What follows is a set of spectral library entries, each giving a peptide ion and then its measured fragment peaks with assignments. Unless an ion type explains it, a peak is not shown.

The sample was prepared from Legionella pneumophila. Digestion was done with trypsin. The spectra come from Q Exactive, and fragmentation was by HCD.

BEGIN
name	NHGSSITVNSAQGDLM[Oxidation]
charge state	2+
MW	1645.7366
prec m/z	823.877
M/Z	RA	label
1368.613	13	b14
1351.590	6	b14-NH3
1196.566	13	b12
1068.508	15	b11
1050.497	9	b11-H2O
997.471	10	b10
979.459	5	b10-H2O
910.439	19	b9
851.355	6	y8
796.395	26	b8
778.384	28	b8-H2O
737.315	5	y7
697.327	15	b7
679.316	14	b7-H2O
650.283	6	y6
596.279	20	b6
579.245	15	y5
578.268	21	b6-H2O
561.234	11	y5-H2O
483.195	7	b5
465.184	6	b5-H2O
451.186	17	y4
433.175	8	y4-H2O
414.198	5	internal-QGDL
396.163	9	b4
309.131	5	b3
301.114	17	internal-QGD
279.137	64	y2
252.109	19	b2
215.139	6	y2-CH4SO
166.053	100	y1
END
Certainty: 99%

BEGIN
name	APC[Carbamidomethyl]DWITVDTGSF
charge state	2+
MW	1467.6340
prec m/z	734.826
M/Z	RA	label
844.367	13	b7
826.356	19	b7-H2O
743.319	34	b6
715.324	15	a6
672.281	21	internal-PC[Carbamidomethyl]DWI
630.235	26	b5
602.241	14	a5
559.197	27	internal-PC[Carbamidomethyl]DW
508.204	16	y5-H2O
444.155	19	b4
393.177	13	y4-H2O
373.118	50	internal-PC[Carbamidomethyl]D
361.135	20	internal-DTGS
316.150	13	internal-TVD
310.140	13	y3
292.129	25	y3-H2O
258.091	14	internal-PC[Carbamidomethyl]
253.118	54	y2
235.108	19	y2-H2O
217.082	16	internal-DT
201.124	19	internal-TV
166.086	100	y1
159.092	19	W immonium
159.077	13	internal-TG
120.081	85	F immonium
END
Certainty: 99%

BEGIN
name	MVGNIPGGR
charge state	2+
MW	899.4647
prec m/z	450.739
M/Z	RA	label
769.432	14	y8
670.364	100	y7
653.337	4	y7-NH3
613.342	7	y6
499.299	8	y5
402.180	6	b4
386.215	64	y4
369.188	13	y4-NH3
368.204	3	y4-H2O
288.137	3	b3
285.156	3	internal-GNI
271.140	6	internal-VGN
231.116	18	b2
203.121	86	a2
175.119	7	y1
172.072	3	internal-GN
104.053	22	M immonium
END
Certainty: 99%

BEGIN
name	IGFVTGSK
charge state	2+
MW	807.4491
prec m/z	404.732
M/Z	RA	label
695.373	100	y7
677.362	5	y7-H2O
638.351	29	y6
491.283	22	y5
392.214	41	y4
291.166	17	y3
258.145	5	internal-VTG
234.145	7	y2
205.097	4	internal-GF
201.123	6	internal-VT
173.129	11	internal-VT-CO
171.113	20	b2
147.113	14	y1
143.118	17	a2
130.086	7	y1-NH3
129.102	14	y1-H2O
120.081	70	F immonium
END
Certainty: 99%